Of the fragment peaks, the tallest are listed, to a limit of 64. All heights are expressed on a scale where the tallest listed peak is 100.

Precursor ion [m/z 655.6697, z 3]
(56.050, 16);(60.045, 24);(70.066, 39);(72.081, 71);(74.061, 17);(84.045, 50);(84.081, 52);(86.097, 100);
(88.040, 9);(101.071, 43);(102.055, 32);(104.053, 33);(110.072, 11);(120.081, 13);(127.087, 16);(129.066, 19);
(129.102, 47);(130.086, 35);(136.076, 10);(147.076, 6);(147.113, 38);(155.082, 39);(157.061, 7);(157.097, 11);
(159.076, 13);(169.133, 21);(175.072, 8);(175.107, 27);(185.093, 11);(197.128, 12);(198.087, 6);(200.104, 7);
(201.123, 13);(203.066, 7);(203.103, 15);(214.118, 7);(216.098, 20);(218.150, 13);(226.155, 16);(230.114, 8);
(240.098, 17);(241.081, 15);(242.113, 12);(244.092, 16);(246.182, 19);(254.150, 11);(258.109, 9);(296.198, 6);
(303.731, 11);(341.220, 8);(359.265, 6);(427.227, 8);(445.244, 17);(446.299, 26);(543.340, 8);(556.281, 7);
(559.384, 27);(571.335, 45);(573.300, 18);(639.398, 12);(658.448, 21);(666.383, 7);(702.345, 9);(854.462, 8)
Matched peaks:
* 147.113 = y1
* 74.061 = y1++
* 246.182 = y2
* 359.265 = y3
* 446.299 = y4
* 559.384 = y5
* 658.448 = y6
* 445.244 = b5
* 573.300 = b6
* 702.345 = b7
* 129.102 = y1-H2O
* 130.086 = y1-NH3
* 427.227 = b5-H2O
* 214.118 = b5-H2O++
* 556.281 = b6-NH3
* 230.114 = int ASA
* 60.045 = imm S
* 72.081 = imm V
* 84.045 = imm E-H2O
* 84.081 = imm K-NH3
* 86.097 = imm L/I
* 88.040 = imm D
* 101.071 = imm Q
* 102.055 = imm E
* 104.053 = imm M
Rank 1: KSASAQEQDSSGMVLSIVK
Reliability: 99%
Mods: none
Formula: C81H141N23O31S
Precursor mass error: -0.6 ppm
Cleavages seen: 9 of 18
Precursor neutral mass: 1963.987 Da

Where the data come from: Sample source (organism): Fructobacillus tropaeoli. Experimental condition: strain: CRL 2034; material: cell-free extract; medium: MRSf; time: 24 h growth; extract: size-exclusion chromatography selenium peak fraction, trypsin digest. Protein digestion was performed with trypsin. Run on Q Exactive HF, fragmented with HCD.